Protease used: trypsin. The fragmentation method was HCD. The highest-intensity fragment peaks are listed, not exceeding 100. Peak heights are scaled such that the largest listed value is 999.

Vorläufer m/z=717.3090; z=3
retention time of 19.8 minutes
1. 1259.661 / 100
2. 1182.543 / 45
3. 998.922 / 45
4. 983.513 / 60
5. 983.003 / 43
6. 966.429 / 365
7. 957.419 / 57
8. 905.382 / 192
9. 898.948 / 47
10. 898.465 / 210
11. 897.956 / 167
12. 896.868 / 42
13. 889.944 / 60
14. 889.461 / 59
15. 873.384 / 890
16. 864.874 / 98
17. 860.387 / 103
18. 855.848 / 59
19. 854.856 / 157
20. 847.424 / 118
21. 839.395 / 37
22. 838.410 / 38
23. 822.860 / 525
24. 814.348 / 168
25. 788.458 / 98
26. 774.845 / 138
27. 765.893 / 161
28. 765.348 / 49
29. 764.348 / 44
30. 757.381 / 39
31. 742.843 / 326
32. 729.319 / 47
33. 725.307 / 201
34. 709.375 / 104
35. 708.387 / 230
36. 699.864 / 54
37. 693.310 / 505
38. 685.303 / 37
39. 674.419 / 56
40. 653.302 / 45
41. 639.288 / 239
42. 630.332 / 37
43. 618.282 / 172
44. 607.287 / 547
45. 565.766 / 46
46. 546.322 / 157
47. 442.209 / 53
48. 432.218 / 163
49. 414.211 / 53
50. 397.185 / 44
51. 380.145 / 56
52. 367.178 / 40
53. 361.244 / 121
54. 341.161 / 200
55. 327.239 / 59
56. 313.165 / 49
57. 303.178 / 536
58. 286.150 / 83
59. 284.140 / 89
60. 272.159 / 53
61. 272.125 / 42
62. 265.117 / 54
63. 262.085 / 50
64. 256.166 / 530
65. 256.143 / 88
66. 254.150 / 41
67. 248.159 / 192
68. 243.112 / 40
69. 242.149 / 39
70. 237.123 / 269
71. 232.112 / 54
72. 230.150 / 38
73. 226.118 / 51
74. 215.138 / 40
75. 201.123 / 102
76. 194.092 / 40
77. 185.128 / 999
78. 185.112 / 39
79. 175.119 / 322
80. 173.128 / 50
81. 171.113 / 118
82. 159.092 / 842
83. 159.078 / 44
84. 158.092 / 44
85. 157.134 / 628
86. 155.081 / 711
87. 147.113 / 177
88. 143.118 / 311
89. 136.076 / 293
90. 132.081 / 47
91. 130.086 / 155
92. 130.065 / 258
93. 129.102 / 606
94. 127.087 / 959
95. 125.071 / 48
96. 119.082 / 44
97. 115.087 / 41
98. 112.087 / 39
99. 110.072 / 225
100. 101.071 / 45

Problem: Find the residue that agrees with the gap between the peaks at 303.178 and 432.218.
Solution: The difference is 129.040, which corresponds to glutamate (E), residue mass 129.043.

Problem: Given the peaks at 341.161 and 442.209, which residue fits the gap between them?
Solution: It works out to 101.048, which fits threonine (T) (residue mass 101.048).

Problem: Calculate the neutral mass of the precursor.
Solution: 2148.905 Da, found by subtracting 1.00728 from the m/z and multiplying the difference by 3.

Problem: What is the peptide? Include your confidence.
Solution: {"GPWTC[+57.0215]VGDM[+15.9949]NRNQGEEQR": 0.99}

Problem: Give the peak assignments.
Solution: {"101.071": "imm. Q", "112.087": "imm. R-NH3", "127.087": "a2", "155.081": "b2", "158.092": "y1-NH3", "159.092": "imm. W", "175.119": "y1", "272.125": "int VGD", "286.150": "y2-NH3", "303.178": "y2", "313.165": "a3", "341.161": "b3", "414.211": "y3-H2O", "432.218": "y3", "442.209": "b4", "565.766": "y9++", "607.287": "y10-CH4SO++", "618.282": "y5", "639.288": "y10++", "693.310": "y12-CH4SO++", "725.307": "y12++", "729.319": "y6-NH3", "742.843": "y13-CH4SO++", "774.845": "y13++", "822.860": "y14-CH4SO++", "854.856": "y14++", "860.387": "y7", "873.384": "y15-CH4SO++", "896.868": "y15-NH3++", "905.382": "y15++"}

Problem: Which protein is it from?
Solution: Deoxyribonuclease-2-alpha (DNASE2, O00115), residues 304 to 321.

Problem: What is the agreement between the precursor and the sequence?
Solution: Taking 717.3095 as the calculated m/z, the error equals -0.6 ppm.